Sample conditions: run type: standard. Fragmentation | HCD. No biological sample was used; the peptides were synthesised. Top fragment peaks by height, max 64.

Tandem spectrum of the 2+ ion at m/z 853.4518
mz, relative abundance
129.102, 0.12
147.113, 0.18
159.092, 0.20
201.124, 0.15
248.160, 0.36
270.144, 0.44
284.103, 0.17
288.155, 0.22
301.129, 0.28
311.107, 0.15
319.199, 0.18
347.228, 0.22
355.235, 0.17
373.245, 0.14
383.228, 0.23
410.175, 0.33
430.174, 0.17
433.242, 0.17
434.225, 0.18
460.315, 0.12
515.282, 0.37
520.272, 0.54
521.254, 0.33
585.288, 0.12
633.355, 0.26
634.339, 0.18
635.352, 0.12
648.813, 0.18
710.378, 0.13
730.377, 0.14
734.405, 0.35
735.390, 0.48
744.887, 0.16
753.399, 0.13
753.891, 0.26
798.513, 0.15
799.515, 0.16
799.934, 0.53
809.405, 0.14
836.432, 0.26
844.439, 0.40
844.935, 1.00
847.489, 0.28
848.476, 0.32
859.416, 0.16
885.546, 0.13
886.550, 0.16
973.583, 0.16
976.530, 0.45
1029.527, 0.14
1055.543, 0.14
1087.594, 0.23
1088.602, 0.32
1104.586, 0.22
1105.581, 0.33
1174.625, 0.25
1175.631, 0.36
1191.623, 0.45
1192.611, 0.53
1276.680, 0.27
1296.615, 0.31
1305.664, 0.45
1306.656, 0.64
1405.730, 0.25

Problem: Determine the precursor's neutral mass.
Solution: Computed: 1704.889 Da. Method: (m/z − 1.00728) × 2.

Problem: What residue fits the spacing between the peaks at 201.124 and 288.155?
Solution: The match is serine (S): gap 87.031, residue mass 87.032.

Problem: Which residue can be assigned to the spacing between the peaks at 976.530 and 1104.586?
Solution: Between the peaks lies a gap of 128.056, matching glutamine (Q), for which the residue mass is 128.059.

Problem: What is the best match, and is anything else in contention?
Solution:
1. LSSLNSQELTLSNATK, near certain

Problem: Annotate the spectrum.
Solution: {"844.935": "prec-NH3^2", "1306.656": "y12+i", "520.272": "y5", "1191.623": "y11", "1305.664": "y12", "976.530": "y9", "270.144": "b3-H2O", "844.439": "prec-H2O^2", "515.282": "b5", "248.160": "y2", "734.405": "y7", "847.489": "y8", "633.355": "y6", "383.228": "b4-H2O", "288.155": "b3", "1104.586": "y10", "319.199": "y3", "147.113": "y1", "433.242": "y4", "744.887": "y14-NH3^2", "859.416": "b8", "201.124": "b2", "730.377": "b7", "1055.543": "b10-H2O", "753.399": "y14^2", "585.288": "b6-NH3", "129.102": "y1-H2O"}

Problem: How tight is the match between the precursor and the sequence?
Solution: The deviation from the calculated m/z of 853.4520 is -0.2 ppm.